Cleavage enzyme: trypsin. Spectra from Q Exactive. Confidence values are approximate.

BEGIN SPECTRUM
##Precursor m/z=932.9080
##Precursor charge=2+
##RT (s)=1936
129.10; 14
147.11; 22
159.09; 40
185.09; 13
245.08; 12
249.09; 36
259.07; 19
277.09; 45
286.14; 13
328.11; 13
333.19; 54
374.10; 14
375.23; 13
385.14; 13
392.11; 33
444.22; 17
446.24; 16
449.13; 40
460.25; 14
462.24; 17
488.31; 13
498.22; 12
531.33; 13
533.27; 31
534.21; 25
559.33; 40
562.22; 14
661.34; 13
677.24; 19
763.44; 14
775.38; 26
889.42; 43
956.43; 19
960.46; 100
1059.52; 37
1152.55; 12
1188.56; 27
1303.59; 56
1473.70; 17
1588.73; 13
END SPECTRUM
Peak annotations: y8 (960.46), y11 (1303.59), y2 (333.19), b2 (277.09), y7 (889.42), immonium W (159.09), b4 (449.13), y9 (1059.52), a2 (249.09), b3 (392.11), y4 (533.27), y10 (1188.56), y6 (775.38), y1 (147.11), b6 (677.24), b2-H2O (259.07), y3 (462.24), y13 (1473.70), y3-H2O (444.22), b3-H2O (374.10), b5 (562.22), y1-H2O (129.10), b3-CH4SO (328.11), b4-CH4SO (385.14), y5 (661.34), y14 (1588.73), int(DGL) (286.14), b5-CH4SO (498.22), int(ED) (245.08)
Candidate peptides:
  M(+15.99)EDGLDEVANNQAEWK - very strong, 99%
Mods: oxidation on M1 | Formula: C77H117N21O31S | Precursor mass error: +3.7 ppm | Matched intensity: 81% | Stretches of unproven order: M1-E2